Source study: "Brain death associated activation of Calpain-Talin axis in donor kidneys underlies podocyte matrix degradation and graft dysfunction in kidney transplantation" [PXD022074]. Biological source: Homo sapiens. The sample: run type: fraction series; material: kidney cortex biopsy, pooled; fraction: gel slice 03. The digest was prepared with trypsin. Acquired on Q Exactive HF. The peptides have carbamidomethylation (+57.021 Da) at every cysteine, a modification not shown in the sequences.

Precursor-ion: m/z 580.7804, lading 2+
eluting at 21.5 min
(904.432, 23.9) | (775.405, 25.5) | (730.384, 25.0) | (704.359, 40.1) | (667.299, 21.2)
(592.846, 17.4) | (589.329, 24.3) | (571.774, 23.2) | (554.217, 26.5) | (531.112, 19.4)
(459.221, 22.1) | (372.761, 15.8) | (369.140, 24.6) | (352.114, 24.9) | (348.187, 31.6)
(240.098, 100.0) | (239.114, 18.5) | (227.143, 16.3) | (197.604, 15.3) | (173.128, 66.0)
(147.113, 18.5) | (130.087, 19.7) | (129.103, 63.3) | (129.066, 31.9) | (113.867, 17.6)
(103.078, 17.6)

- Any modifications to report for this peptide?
  The answer is no.

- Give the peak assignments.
  147.113 [y1+ +K], 348.187 [y3+ +NS], 589.329 [y5+ +IQ], 704.359 [y6+ +D], 904.432 [y8+ +EA], 129.103 [y1-H2O+], 130.087 [y1-NH3+], 459.221 [y4-NH3+], 239.114 [b2-H2O+], 240.098 [b2-NH3+], 369.140 [b3-NH3+], 554.217 [b5-H2O+], 667.299 [b6-H2O+], 571.774 [precursor-H2O++]

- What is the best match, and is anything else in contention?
  QQEADIQNSK
Certainty: 0.99

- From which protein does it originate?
  Golgin subfamily B member 1 (GOLGB1, Q14789), residues 2344 to 2353.

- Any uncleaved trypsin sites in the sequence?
  No.

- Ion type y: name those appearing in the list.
  y1, y3, y5, y6 and y8.

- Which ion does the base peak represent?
  The signal at m/z 240.098 is annotated b2-NH3+: the first 2 residues (QQ), charge 1+ after loss of ammonia.